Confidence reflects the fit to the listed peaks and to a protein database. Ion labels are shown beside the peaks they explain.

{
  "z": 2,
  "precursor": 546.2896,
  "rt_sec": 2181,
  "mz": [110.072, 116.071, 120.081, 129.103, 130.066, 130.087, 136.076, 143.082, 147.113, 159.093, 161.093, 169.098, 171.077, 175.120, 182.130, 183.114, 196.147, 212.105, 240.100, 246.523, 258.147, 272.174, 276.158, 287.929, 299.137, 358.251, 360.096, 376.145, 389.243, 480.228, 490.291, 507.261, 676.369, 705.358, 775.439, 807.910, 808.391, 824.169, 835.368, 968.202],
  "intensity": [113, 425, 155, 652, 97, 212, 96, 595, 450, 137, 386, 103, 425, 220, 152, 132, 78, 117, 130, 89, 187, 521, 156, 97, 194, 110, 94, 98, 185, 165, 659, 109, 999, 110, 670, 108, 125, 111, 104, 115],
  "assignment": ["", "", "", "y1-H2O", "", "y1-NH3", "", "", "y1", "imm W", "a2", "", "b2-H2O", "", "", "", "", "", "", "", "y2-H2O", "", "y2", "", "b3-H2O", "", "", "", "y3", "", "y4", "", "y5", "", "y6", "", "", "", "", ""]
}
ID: STQVWTIEK 90%
Molecular formula: C49H78N12O16
Calculated mass: 1090.5659 Da
Mass error: -1.1 ppm
Share of listed intensity explained: 55%
Protein: Kinesin-like protein KIF13A (KIF13A, Q9H1H9)
Protein positions: 739-747
Species: Homo sapiens
Order not shown by the fragments: S1-Q3

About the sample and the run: Source organism: Homo sapiens. Proteins were digested with trypsin. MS/MS fragmentation: HCD.